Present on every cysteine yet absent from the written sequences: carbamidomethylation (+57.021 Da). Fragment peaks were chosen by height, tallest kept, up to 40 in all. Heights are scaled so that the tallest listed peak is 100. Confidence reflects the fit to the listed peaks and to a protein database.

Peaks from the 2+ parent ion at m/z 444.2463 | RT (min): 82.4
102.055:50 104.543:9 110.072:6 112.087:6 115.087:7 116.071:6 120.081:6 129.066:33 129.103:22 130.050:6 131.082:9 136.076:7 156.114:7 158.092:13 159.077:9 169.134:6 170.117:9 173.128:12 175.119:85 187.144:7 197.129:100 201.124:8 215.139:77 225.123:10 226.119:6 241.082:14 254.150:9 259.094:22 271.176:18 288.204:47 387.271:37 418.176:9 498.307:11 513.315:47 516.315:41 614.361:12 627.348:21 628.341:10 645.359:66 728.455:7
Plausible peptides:
- EIEEVIR | 0.99
Formula: C38H66N10O14; Calculated monoisotopic mass: 886.4760 Da; Share of listed intensity explained: 58%; Bonds covered: 5 of 6; From protein: 5-methyltetrahydropteroyltriglutamate--homocysteine methyltransferase (metE, Q7WKM7); Residues: 475-481; Organism: Bordetella bronchiseptica; Observed mass: 886.478 Da
Peak annotations:
175.119 → y_1
215.139 → a_2
645.359 → y_5
102.055 → a_1
288.204 → y_2
516.315 → y_4
387.271 → y_3
259.094 → internal-EE
627.348 → y_5-H2O
271.176 → y_2-NH3
241.082 → internal-EE-H2O
158.092 → y_1-NH3
498.307 → y_4-H2O
225.123 → b_2-H2O
112.087 → Imm-R-NH3

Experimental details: The sample was obtained from Bordetella bronchiseptica. The study examines how Bordetella species cope with copper excess. Bacteria grown in Stainer-Scholte medium with or without 2 mM CuSO4 were analysed by shotgun proteomics of soluble and insoluble fractions to find copper-induced proteins. Recorded for this sample: material: cells; medium: Stainer-Scholte medium. Protein cleavage by trypsin. Which instrument? Q Exactive.